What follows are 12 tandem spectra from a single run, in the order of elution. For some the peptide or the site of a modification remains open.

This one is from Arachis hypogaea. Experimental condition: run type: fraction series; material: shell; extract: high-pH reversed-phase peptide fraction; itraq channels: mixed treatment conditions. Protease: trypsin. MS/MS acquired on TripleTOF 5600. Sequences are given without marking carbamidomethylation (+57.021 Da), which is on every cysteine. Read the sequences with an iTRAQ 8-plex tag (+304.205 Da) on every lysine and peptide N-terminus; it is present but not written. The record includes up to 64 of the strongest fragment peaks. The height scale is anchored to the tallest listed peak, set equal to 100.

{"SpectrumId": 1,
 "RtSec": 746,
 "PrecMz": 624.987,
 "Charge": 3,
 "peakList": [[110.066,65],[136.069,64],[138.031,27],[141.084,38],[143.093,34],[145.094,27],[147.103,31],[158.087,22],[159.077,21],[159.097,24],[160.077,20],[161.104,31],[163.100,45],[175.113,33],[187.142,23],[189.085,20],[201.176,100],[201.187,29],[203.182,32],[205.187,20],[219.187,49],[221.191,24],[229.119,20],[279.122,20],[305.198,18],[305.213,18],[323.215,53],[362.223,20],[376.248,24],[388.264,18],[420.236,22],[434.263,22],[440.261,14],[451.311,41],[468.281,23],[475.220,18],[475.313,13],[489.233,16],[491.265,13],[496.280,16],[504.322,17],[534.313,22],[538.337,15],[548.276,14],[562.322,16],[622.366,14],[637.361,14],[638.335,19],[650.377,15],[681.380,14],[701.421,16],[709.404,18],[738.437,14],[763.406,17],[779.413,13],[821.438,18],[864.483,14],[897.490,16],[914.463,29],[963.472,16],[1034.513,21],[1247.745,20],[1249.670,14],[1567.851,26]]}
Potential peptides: no confident match

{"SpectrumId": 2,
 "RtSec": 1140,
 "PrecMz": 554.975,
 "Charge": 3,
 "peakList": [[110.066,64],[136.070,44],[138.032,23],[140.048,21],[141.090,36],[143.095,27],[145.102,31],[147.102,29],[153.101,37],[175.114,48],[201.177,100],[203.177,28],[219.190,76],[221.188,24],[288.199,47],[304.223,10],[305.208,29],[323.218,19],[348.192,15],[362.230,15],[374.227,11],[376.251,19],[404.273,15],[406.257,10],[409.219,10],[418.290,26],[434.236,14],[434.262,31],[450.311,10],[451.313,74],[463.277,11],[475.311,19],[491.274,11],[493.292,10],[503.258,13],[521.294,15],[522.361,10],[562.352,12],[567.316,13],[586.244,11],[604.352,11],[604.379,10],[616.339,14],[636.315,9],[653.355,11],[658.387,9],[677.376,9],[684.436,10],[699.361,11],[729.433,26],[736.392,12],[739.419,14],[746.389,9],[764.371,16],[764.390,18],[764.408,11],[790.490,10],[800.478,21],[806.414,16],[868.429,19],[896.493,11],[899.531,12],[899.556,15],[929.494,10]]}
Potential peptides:
* ESN[Deamidated]QVALNVDLR | 0.98
Peak labels:
y2 288.199
a1 406.257
b1 434.262
a2 493.292
b2 521.294
y5 616.339
b3 636.315
y6 729.433
b4 764.371
y7 800.478
y8 899.531

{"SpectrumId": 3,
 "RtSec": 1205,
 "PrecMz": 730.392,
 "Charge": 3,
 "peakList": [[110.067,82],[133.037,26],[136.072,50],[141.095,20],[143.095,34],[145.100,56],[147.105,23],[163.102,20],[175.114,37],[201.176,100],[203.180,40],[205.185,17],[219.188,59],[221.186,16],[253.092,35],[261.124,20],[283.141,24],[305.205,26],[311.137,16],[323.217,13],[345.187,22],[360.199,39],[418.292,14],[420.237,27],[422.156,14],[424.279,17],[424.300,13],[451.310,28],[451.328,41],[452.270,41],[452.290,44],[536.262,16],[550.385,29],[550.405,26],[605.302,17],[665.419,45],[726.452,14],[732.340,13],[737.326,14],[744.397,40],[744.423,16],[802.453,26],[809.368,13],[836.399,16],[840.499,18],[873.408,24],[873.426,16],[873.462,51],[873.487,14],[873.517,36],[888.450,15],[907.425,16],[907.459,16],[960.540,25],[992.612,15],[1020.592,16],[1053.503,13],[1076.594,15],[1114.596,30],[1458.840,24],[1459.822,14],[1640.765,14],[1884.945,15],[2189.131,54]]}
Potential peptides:
* FYEELQN[Deamidated]GTHDVK | 0.75
* FYEELQNGTHDVK as its M+1 isotope | 0.10
Peak labels, taking the likeliest candidate:
a1 424.279
y1 451.310
y5++ 452.270
b1 452.290
y2 550.385
y3 665.419
b3 744.397
b4 873.426
y6 960.540
p 2189.131

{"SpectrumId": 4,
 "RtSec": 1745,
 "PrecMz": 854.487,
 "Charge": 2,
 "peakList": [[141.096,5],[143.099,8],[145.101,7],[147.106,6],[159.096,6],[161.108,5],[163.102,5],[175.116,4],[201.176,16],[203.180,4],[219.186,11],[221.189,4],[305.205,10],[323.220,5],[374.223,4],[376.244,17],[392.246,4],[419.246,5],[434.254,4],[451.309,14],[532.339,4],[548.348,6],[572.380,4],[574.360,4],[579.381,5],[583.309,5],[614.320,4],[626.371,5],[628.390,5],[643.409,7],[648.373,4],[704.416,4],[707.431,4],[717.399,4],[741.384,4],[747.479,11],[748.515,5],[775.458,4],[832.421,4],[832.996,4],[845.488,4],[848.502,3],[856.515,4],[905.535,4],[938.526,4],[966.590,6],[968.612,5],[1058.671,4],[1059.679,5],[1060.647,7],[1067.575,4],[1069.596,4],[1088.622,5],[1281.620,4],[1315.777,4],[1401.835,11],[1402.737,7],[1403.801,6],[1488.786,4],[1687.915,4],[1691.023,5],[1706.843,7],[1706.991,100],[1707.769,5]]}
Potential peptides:
* SFSDLNLGPIPSR as its M+1 isotope | 0.50
Peak labels:
b1 392.246
y6 626.371
b4 741.384
p-NH3++ 845.488
y9 966.590

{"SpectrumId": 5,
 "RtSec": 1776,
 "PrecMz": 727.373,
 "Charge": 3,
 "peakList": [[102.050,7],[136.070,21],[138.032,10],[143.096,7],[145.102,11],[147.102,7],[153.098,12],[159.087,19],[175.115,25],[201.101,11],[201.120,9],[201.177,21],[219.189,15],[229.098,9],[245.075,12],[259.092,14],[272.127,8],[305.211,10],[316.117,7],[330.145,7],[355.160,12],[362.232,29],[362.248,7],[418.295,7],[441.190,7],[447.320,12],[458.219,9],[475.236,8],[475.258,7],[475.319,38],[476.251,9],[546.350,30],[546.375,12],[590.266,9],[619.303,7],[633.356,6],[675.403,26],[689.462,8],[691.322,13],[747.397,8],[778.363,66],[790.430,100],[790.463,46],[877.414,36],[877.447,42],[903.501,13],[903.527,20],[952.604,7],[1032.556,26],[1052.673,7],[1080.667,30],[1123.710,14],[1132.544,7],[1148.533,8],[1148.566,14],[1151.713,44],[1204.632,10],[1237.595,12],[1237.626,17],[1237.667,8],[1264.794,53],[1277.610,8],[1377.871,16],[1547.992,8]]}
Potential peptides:
* GLAEDIEN[Deamidated]GVVSTDWNR | 0.90
Peak labels:
intact tag 305.211
b1 362.232
a2 447.320
y3-NH3 458.219
y3 475.236
b2 475.319
b3 546.350
y4 590.266
b4 675.403
y5 691.322
y6 778.363
b5 790.430
y7 877.414
b6 903.501
b7 1032.556
y10 1148.533

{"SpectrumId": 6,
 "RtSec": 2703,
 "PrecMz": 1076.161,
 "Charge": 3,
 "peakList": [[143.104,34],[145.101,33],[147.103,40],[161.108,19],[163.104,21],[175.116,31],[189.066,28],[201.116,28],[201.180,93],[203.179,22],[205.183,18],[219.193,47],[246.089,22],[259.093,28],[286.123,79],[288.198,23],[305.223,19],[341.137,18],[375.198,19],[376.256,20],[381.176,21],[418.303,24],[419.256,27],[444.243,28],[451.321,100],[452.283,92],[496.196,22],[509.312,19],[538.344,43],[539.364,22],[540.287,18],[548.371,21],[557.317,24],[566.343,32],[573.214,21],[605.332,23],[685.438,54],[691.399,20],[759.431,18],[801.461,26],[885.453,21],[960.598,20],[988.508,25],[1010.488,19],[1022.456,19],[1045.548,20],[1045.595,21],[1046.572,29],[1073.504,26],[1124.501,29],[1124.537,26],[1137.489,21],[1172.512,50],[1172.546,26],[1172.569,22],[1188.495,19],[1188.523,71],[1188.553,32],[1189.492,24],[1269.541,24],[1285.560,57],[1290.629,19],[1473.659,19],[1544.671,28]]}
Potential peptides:
* FGGMGM[Oxidation]GDDPMGAMGAMGGMGGMDFSK as its M+2 isotope | 0.25
* FGGM[Oxidation]GMGDDPMGAMGAMGGMGGMDFSK as its M+2 isotope | 0.25
* FGGMGMGDDPM[Oxidation]GAMGAMGGMGGMDFSK as its M+2 isotope | 0.20
* FGGMGMGDDP[Oxidation]MGAMGAMGGMGGMDFSK as its M+2 isotope | 0.10
Peak labels, taking the likeliest candidate:
int(PMG) 286.123
y1 451.321
b1 452.283
b2 509.312
y2 538.344
y6 988.508
y7 1045.548
b9-CH4SO 1124.501
b9 1188.495
b9 isotope 1189.492
b10 1285.560
y10 1290.629
b13 1544.671

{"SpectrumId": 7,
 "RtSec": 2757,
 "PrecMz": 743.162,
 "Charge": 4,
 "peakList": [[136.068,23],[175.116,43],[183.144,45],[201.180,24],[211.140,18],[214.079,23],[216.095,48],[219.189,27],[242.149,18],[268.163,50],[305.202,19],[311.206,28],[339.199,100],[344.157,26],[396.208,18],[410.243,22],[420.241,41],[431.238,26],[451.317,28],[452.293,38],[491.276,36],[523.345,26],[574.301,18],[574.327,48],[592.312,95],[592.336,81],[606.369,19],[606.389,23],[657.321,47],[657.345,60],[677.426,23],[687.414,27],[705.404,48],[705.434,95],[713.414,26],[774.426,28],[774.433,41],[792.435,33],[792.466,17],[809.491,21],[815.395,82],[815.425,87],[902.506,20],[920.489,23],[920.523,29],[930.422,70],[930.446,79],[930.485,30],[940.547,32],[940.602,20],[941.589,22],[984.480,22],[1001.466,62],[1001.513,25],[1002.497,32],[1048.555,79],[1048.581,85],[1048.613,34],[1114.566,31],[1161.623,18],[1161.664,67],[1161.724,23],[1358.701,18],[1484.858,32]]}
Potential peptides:
* DATISQQIPIGALATALAN[Deamidated]ASPEQQR | 0.99
Peak labels:
y1 175.116
int(IGA) 242.149
int(PIG) 268.163
int(QIP) 339.199
int(SQQ) 344.157
b1 420.241
y3 431.238
b2 491.276
b3-H2O 574.301
b3 592.336
y5 657.321
b4 705.404
b5-H2O 774.433
b5 792.435
y7 815.395
b6-H2O 902.506
b6 920.489
y8 930.422
y9 1001.466
b7 1048.555
y10 1114.566
b8 1161.623

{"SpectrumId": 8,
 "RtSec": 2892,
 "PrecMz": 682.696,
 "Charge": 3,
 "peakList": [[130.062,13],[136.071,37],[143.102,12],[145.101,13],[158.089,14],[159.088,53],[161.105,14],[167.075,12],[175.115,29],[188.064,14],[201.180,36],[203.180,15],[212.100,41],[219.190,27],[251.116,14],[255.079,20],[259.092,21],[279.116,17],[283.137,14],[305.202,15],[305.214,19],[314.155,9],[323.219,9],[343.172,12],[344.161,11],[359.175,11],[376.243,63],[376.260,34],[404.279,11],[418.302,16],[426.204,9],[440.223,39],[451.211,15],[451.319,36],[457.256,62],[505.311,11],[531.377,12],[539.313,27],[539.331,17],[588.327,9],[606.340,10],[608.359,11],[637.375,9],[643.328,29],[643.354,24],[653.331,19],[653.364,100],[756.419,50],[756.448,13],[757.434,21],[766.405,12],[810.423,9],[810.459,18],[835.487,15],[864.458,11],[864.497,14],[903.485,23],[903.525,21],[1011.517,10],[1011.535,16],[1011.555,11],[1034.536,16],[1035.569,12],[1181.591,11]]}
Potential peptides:
* AYNPNFMFLWPNAR as its M+1 isotope | 0.99
Peak labels:
intact tag 305.214
y3-NH3 343.172
int(PNF) 359.175
b1 376.243
y4-NH3 440.223
y4 457.256
b2 539.313
y5 643.328
b3 653.364
y6 756.419
b5 864.458
y7 903.485
b6 1011.517
y8 1034.536
y9 1181.591

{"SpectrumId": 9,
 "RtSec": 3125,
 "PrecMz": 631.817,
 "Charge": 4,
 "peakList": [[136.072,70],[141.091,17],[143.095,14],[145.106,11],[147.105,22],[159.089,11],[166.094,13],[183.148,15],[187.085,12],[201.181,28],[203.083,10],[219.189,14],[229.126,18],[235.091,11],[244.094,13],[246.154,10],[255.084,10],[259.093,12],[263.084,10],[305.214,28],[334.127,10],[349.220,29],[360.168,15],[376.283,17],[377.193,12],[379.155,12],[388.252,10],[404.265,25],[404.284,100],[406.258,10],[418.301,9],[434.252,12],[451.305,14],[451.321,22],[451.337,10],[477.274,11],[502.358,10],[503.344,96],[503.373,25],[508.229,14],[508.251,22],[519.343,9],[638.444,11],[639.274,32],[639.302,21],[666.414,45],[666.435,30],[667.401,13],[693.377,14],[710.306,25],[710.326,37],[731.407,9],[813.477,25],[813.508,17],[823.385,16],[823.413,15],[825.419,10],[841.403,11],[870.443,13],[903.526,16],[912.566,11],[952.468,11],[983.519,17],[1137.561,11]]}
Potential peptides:
* VVYFVN[Deamidated]SGSEANELAMMMAR | 0.40
* VVYFVNSGSEANELAMMMAR as its M+1 isotope | 0.25
* VVYFVNSGSEAN[Deamidated]ELAMMMAR | 0.20
Peak labels, taking the likeliest candidate:
Imm-Y 136.072
y2-NH3 229.126
y2 246.154
y3-NH3 360.168
a1 376.283
y3 377.193
b1 404.284
b2 503.344
y4 508.229
y5 639.274
b3 666.414
y6 710.306
b4 813.477
y7 823.385
b5 912.566

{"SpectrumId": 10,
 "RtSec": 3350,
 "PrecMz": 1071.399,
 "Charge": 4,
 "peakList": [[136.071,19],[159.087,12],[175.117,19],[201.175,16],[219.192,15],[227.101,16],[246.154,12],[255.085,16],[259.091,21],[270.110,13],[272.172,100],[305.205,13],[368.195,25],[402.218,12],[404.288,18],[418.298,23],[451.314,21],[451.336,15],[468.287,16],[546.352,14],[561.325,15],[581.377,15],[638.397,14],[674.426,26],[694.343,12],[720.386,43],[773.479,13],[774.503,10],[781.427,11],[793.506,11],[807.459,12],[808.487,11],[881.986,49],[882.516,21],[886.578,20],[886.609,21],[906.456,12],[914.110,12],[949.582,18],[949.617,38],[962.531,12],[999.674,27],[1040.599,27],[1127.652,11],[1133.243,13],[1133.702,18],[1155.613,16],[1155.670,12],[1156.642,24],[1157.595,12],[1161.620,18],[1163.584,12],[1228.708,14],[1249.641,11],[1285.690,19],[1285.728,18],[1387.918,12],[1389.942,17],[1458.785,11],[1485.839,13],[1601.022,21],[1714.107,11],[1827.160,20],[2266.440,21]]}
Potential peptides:
* IQPSILKPDIIAPGVNILAAYSLGTSPTTLLQDPR as its M+1 isotope | 0.45
* IQPSILKPDIIAPGVN[Deamidated]ILAAYSLGTSPTTLLQDPR | 0.15
Peak labels, taking the likeliest candidate:
y1 175.117
y2 272.172
b1 418.298
b2 546.352
b12++ 949.617
y12 1285.690
b11 1827.160

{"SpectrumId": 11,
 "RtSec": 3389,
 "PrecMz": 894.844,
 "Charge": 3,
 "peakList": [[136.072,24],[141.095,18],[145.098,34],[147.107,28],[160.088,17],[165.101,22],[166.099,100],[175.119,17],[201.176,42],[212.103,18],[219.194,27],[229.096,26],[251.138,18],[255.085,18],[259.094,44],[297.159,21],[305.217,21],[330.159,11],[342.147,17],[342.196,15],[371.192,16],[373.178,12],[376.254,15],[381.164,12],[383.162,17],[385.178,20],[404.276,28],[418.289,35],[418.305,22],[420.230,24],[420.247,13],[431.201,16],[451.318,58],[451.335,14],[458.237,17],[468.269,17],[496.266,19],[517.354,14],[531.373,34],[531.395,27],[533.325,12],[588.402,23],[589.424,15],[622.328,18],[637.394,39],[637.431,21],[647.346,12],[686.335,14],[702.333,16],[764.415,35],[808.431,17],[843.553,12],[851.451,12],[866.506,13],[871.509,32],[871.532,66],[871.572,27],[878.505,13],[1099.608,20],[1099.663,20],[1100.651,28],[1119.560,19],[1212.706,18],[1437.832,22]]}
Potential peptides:
* LLGPGEPMLATAAEFEIWK as its M+1 isotope | 0.90
Peak labels:
b1 418.289
y1 451.318
b2 531.373
b3 588.402
y2 637.394
b6 871.509
b8 1099.608
b9 1212.706
b12-H2O 1437.832

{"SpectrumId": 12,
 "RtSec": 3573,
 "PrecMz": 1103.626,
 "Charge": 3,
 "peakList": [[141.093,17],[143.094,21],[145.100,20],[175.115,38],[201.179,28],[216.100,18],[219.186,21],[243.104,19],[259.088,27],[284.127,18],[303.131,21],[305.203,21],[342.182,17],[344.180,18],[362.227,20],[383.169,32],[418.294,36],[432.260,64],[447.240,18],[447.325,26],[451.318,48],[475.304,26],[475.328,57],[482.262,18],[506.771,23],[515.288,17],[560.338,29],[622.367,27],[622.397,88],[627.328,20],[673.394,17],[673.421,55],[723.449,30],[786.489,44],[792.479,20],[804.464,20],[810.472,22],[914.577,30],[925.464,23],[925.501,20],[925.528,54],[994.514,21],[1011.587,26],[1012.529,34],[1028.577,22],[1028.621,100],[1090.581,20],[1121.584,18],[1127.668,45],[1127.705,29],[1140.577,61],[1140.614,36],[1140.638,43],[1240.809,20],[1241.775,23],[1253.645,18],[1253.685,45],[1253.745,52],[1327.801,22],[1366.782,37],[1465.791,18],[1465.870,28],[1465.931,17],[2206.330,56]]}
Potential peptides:
* GLFTSDSQLLVNSVTNSLVNQLLQGSLR as its M+1 isotope | 0.60
* GLFTSDSQLLVNSVTN[Deamidated]SLVNQLLQGSLR | 0.15
* GLFTSDSQLLVN[Deamidated]SVTNSLVNQLLQGSLR | 0.15
Peak labels, taking the likeliest candidate:
int(TNS) 303.131
int(VNQ) 342.182
y4 432.260
a2 447.325
b2 475.328
b3 622.397
y6 673.394
b4 723.449
y7 786.489
b5 810.472
b6 925.501
b7-H2O 994.514
b7 1012.529
y9 1028.577
y10 1127.668
b8 1140.577
b9 1253.685
y12 1327.801
b10 1366.782